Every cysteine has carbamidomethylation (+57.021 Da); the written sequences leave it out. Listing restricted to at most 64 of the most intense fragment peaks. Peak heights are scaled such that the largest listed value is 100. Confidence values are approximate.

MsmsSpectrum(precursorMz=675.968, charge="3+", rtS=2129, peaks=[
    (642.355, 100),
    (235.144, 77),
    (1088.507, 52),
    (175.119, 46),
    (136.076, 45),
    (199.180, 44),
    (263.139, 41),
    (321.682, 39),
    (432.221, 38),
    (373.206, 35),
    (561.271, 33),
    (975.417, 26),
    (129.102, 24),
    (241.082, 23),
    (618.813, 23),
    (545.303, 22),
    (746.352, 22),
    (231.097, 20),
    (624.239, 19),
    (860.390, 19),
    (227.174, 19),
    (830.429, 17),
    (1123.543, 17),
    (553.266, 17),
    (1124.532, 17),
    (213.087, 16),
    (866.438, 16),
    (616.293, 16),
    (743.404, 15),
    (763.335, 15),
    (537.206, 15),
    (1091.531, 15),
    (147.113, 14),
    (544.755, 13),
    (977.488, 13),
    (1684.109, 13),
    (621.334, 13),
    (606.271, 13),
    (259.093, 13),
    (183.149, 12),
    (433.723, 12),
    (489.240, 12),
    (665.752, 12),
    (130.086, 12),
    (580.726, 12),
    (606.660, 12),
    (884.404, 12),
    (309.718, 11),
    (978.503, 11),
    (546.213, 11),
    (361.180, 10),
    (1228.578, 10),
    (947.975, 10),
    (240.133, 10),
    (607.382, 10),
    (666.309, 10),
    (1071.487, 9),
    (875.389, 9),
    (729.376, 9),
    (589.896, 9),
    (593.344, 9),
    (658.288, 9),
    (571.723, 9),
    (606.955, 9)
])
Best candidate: EEELCHHSSSSTPLAADR (0.99)
Molecular formula: C81H128N26O33S; Theoretical neutral mass: 2024.8858 Da; Matched intensity: 32%; Bond coverage: 11 of 17; Protein match: Nuclear envelope pore membrane protein POM 121 (POM121, Q96HA1); Position in protein: 457-474; Observed mass: 2024.882 Da; Order not fixed by the main ion series: E3-L4, C5-H6, A16-D17
Fragment annotation:
642.355,y6
175.119,y1
321.682,y6++
432.221,y4
241.082,b2-H2O
545.303,y5
231.097,a2
830.429,y8
743.404,y7
763.335,y14++
1091.531,y11
259.093,b2
884.404,y16++
546.213,b9-H2O++
361.180,y3
1228.578,y12
875.389,y16-H2O++

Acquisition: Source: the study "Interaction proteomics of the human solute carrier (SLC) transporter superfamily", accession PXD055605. The sample was prepared from Homo sapiens. Affinity purification–mass spectrometry map of protein interactors for about 400 human solute carrier transporters, each expressed as a doxycycline-inducible strep-HA-tagged bait in HEK 293 cells. This subset holds two biological replicate pulldowns of a single bait, SLC15A3. Conditions of this sample: strain: HEK 293 Jump In T-REx; material: cells; genotype: overexpression of strep-HA-tagged SLC15A3; treatment: doxycycline induction; dose: 1 µg/mL doxycycline; time: 24 h induction; medium: high-glucose DMEM with 10% FBS; extract: StrepTactin affinity purification. The protease used was trypsin. Instrument = Q Exactive; fragmentation = HCD.